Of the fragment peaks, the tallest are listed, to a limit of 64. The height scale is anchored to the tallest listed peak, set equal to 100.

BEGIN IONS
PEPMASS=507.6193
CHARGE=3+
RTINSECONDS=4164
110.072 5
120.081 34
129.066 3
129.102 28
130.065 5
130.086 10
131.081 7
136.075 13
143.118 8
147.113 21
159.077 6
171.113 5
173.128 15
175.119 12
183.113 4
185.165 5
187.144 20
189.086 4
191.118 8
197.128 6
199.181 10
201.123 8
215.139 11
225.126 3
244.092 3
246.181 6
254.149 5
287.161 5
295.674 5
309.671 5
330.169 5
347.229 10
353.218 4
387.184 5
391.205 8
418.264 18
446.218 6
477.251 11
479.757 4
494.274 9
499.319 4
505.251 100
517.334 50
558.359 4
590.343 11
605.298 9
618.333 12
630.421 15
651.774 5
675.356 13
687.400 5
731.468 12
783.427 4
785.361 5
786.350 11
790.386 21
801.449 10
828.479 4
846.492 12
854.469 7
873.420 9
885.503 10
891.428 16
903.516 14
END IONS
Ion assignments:
y1-H2O	129.102
y1-NH3	130.086
immonium Y	136.075
internal-IG-CO	143.118
y1	147.113
internal-IG	171.113
internal-TI-CO	187.144
internal-TI-H2O	197.128
y4-NH3 2+	201.123
internal-TI	215.139
y2	246.181
b5 2+	309.671
y3	347.229
b7-NH3 2+	387.184
b3	391.205
y4	418.264
b8 2+	446.218
y5-H2O	499.319
b4	505.251
y5	517.334
a5	590.343
b5	618.333
y6	630.421
b6	675.356
y7	731.468
b7	790.386
y8-H2O	828.479
y8	846.492
b8-H2O	873.420
y9-H2O	885.503
b8	891.428
y9	903.516
Candidate peptides:
1) RYANIGDTIVATVK, very high, 99%
PTMs: none
Molecular formula: C67H113N19O21
Monoisotopic mass: 1519.8358 Da
Intensity explained: 68%
Backbone bonds with an ion: 11 of 13
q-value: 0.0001
Measured neutral mass: 1519.836 Da

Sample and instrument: Digestion protease: trypsin.